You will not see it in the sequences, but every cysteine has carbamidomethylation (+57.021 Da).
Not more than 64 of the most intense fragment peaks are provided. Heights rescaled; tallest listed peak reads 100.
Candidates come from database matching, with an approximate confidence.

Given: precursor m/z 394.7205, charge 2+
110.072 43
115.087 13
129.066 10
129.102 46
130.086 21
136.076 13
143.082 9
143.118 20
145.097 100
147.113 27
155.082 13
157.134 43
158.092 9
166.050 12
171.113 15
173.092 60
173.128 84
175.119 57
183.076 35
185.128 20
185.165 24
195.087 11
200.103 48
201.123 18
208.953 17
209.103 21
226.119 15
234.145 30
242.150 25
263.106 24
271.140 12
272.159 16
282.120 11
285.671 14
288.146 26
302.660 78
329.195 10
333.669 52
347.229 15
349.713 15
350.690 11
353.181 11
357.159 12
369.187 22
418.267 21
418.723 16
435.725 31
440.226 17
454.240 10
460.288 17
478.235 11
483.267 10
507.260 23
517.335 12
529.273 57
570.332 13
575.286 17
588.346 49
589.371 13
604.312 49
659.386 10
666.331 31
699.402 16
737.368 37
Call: LAPMQTK 0.80
Measured neutral mass: 787.426 Da
Fragment annotation:
m/z 129.102: y1-H2O
m/z 130.086: y1-NH3
m/z 147.113: y1
m/z 157.134: a2
m/z 185.128: b2
m/z 302.660: y5++
m/z 507.260: y4
m/z 604.312: y5
Probably co-isolated: AQAVALSK [z=2] - b2 200.103, y2 234.145, b3 271.140, y3 347.229, y4 418.267, y5 517.335

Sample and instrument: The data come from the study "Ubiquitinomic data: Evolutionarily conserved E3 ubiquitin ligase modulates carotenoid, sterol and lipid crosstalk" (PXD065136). Sample species: Phaffia rhodozyma. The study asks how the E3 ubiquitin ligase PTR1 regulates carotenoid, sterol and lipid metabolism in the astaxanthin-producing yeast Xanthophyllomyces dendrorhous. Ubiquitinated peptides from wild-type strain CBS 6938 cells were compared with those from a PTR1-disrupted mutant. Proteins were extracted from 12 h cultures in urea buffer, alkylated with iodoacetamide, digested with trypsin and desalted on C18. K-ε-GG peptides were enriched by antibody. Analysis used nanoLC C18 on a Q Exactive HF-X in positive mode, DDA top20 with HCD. Experimental condition: strain: CBS 6938; material: cells; time: 12 h culture; extract: K-ε-GG ubiquitin remnant peptide enrichment. Proteolytic enzyme: trypsin. Fragmentation: HCD; instrument: Q Exactive HF-X.